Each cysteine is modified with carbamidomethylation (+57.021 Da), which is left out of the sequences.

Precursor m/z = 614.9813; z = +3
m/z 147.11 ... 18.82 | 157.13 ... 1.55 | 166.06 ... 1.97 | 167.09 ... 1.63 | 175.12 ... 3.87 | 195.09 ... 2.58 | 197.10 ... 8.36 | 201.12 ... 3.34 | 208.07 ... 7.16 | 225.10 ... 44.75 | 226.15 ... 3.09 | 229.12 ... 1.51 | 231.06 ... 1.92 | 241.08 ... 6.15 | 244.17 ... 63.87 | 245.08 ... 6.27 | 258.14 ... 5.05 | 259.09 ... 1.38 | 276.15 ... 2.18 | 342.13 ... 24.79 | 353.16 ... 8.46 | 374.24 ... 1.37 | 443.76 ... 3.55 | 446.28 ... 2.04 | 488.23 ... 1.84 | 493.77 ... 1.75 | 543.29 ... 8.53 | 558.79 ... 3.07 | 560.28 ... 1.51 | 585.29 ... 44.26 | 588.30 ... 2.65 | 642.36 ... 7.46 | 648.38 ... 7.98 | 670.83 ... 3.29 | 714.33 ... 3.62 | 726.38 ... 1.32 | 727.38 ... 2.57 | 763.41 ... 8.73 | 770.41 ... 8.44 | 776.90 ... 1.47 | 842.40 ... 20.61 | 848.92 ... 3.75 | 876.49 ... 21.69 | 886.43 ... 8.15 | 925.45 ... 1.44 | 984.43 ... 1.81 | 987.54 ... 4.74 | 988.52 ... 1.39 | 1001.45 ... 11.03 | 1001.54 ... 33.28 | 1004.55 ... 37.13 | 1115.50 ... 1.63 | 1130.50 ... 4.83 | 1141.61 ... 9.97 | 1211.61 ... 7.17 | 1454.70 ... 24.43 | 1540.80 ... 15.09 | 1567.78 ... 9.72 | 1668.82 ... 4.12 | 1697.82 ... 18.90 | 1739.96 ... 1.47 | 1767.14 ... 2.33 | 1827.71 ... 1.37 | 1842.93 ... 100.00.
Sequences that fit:
#1 REQAEIN(deam)DRLNNLEK	99%
Modifications: deamidation on N7 | Theoretical neutral mass: 1841.9232 Da | Bond coverage: 7 of 14 | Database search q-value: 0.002 | Observed mass: 1841.922 Da | Stretches of unproven order: R1-I6, R9-N11
Fragment matches: 1842.93 [precursor] | 1001.54 [y8] | 1454.70 [b12] | 842.40 [b7] | 147.11 [y1] | 1567.78 [b13] | 258.14 [y2-H2O] | 1668.82 [y14-H2O] | 848.92 [b14++] | 443.76 [y7++] | 670.83 [b11++] | 558.79 [y9++] | 727.38 [b6] | 276.15 [y2]

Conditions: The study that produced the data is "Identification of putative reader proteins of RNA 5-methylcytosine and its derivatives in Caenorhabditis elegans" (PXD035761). The sample was obtained from Caenorhabditis elegans. Sample details: material: whole worm lysate, RNA bait pulldown; time: gravid adult; medium: NGM plates with E. coli HB101. The proteins underwent trypsin digestion. MS used: Q Exactive. Processing: isotope clusters collapsed and converted to charge 1; other peaks left as measured.